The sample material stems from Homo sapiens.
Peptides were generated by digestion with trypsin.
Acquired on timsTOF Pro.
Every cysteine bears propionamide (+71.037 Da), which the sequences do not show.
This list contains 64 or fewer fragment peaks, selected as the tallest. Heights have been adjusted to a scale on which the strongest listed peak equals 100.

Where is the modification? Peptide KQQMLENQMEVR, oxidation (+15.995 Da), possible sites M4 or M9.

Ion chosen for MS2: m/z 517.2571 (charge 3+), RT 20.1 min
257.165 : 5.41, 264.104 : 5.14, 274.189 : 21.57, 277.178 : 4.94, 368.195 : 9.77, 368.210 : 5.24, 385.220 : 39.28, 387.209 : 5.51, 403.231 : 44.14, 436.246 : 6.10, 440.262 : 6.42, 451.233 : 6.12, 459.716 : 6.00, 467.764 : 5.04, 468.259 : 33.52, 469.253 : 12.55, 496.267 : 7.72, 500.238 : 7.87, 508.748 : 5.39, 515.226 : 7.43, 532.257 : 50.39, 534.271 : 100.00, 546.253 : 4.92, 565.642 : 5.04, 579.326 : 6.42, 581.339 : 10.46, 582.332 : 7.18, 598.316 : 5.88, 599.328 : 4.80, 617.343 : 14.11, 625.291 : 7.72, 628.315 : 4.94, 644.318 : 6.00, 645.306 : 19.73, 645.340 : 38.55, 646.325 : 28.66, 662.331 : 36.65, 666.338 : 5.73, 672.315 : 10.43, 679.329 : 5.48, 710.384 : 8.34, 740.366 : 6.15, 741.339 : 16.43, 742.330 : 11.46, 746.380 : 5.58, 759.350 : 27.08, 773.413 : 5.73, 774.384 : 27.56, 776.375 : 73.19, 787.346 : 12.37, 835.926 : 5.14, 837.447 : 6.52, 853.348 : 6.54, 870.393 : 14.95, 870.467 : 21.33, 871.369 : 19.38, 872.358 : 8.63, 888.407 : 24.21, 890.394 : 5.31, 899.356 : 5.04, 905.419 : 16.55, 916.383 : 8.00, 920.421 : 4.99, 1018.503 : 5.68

For y4 at 534.271, b5 at 645.340 and y6 at 776.375, M4 gives a match and placement on M9 gives none. The modified site is M4, giving KQQM[+15.9949]LENQMEVR.

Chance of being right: 0.99
Interpreted peaks:
  257.165 b2
  274.189 y2
  368.195 b3-17
  385.220 b3
  403.231 y3
  468.259 b4-64
  500.238 b8-17^2
  508.748 b8^2
  515.226 b4-17
  532.257 b4
  534.271 y4
  581.339 b5-64
  617.343 a5
  628.315 b5-17
  644.318 y5-18
  645.306 y5-17
  645.340 b5
  662.331 y5
  710.384 b6-64
  759.350 y6-17
  774.384 b6
  776.375 y6
  905.419 y7
  1018.503 y8